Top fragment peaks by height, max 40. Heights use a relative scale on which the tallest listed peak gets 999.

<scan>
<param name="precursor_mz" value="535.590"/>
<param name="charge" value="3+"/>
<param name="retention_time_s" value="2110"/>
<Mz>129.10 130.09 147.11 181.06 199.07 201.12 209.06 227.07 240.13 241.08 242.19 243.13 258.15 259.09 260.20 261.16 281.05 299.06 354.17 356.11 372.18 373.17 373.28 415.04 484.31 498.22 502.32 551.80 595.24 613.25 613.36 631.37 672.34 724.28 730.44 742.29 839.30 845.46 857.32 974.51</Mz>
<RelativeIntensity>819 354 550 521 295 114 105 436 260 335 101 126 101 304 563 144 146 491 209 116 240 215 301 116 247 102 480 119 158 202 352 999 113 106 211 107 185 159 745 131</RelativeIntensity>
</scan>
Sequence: EDEEKEDVEELLK
Reliability: 0.99
Modifications: none; Calculated mass: 1603.7465 Da; Share of listed intensity explained: 77%; Residues whose order the peaks leave open: E1-E4
Explained peaks: y1-H2O (129.10), y1-NH3 (130.09), y1 (147.11), b2-H2O (227.07), internal EK-H2O (240.13), internal EE-H2O (241.08), y2-H2O (242.19), internal EL (243.13), internal EK (258.15), internal EE (259.09), y2 (260.20), internal EEL-H2O (354.17), b3-H2O (356.11), internal EEL (372.18), internal KED (373.17), y3 (373.28), y4-H2O (484.31), y4 (502.32), y9^2 (551.80), b5-H2O (613.25), y5-H2O (613.36), y5 (631.37), y6 (730.44), b6-H2O (742.29), y7 (845.46), b7-H2O (857.32), y8 (974.51)

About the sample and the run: This sample is of Homo sapiens origin. Digestion: trypsin. Fragmentation mode: HCD.